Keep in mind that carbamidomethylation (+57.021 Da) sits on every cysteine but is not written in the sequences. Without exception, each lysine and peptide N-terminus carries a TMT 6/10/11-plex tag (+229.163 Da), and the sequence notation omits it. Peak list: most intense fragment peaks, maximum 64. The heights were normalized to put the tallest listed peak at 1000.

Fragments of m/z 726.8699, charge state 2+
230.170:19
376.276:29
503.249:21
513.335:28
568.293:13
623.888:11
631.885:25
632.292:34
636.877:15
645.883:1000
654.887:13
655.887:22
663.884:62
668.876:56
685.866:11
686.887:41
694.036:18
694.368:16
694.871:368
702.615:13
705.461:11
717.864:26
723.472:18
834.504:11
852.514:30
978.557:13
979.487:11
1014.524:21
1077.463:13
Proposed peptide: M(+15.99)GS(+79.97)EPIHK [highly likely, 90%]
Modified residues: oxidation on M1 and phosphorylation on S3
Molecular formula: C54[13C]8H104N13[15N]2O20PS
Precursor mass error: +0.2 ppm
From protein: Regulator of chromosome condensation, putative (PF3D7_0418600, Q8I1Q1)
Location: 1686-1693
Species: Plasmodium falciparum
Measured neutral mass: 1451.725 Da
Peaks accounted for:
694.871	parent-CH4SO++
632.292	b4-H3PO4
852.514	y5
376.276	y1
513.335	y2
717.864	parent-H2O++
503.249	b3-H3PO4
230.170	tag ion
723.472	y4
1077.463	b7
978.557	y7-H3PO4
979.487	b7-H3PO4
834.504	y5-H2O
705.461	y4-H2O

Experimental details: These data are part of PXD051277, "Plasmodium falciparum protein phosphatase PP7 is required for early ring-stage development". Sample source (organism): Plasmodium falciparum 3D7. Digestion enzyme: trypsin. Spectra from Orbitrap Eclipse, fragmentation method CID.